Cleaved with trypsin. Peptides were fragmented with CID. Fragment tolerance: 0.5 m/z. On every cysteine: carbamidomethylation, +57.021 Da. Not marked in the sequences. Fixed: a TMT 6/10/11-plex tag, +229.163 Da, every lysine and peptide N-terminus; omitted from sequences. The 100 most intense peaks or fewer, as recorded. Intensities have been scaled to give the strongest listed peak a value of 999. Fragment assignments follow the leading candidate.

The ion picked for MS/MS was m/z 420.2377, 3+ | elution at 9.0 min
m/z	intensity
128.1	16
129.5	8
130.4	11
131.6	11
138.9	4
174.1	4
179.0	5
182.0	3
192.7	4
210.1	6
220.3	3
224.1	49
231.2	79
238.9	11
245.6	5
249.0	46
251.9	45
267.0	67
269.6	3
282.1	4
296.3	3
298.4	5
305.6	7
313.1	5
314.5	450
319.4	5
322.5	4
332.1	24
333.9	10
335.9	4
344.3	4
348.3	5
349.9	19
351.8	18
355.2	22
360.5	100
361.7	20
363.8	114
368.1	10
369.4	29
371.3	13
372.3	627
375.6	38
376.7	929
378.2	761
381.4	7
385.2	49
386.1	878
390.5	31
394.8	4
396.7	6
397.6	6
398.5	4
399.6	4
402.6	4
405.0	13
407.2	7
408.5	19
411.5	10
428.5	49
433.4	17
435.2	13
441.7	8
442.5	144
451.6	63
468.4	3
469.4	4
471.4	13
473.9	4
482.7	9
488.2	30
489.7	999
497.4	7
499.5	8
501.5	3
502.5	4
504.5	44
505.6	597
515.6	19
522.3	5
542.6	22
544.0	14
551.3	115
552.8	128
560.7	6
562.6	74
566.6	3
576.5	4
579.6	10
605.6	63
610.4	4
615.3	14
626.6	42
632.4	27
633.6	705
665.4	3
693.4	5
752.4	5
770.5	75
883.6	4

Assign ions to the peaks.
376.7 y1 +K | 489.7 y2 +I | 626.6 y3 +H | 378.2 y5²⁺ +GA | 390.5 b1 +C | 505.6 b2 +D | 562.6 b3 +G | 633.6 b4 +A | 770.5 b5 +H | 386.1 b5²⁺ | 442.5 b6²⁺ +I

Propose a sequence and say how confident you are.
#1 CDGAHIK, 0.98

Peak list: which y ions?
y1, y2, y3 and y5.

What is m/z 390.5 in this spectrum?
mz=390.5; ion=b1; description=the first residue (C), charge 1+

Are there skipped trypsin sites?
No.